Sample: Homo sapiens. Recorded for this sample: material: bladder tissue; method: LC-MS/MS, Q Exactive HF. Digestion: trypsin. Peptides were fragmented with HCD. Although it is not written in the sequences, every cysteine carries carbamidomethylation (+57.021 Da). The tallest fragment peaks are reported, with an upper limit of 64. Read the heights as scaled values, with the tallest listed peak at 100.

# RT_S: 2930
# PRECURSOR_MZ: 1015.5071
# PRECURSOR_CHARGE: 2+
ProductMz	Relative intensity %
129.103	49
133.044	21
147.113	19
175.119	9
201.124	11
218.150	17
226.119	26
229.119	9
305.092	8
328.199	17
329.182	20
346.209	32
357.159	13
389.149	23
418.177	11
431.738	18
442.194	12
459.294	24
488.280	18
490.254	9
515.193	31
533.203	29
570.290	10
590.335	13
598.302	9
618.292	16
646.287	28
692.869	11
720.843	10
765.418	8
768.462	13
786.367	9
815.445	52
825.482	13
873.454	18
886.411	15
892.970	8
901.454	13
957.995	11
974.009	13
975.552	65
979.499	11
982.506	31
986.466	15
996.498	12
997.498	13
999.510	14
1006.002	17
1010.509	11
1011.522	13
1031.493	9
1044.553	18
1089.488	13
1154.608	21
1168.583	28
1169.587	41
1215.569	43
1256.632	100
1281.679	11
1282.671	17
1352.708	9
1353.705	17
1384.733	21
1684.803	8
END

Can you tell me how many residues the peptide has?
It has 18 residues.

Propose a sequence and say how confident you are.
DLCSGLKPDTQPQMIQAK (secure, 99%)

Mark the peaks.
129.10 [y1-18] | 133.04 [immonium C(cam)] | 147.11 [y1] | 201.12 [a2] | 218.15 [y2] | 226.12 [int. QP] | 229.12 [b2] | 305.09 [int. CSG] | 328.20 [y3-18] | 329.18 [y3-17] | 346.21 [y3] | 357.16 [int. PQM] | 389.15 [b3] | 418.18 [int. LCSG] | 442.19 [int. PDTQ] | 459.29 [y4] | 515.19 [b5-18] | 533.20 [b5] | 590.34 [y5] | 598.30 [int. PQMIQ] | 618.29 [a6] | 646.29 [b6] | 692.87 [y12^2] | 720.84 [b13^2] | 786.37 [b14^2] | 815.45 [y7] | 901.45 [y16^2] | 958.00 [y17^2] | 986.47 [b9] | 1044.55 [y9] | 1215.57 [b11] | 1256.63 [y11] | 1384.73 [y12] | 1684.80 [b15]

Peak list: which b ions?
b2, b3, b5, b6, b9, b11, b13, b14 and b15.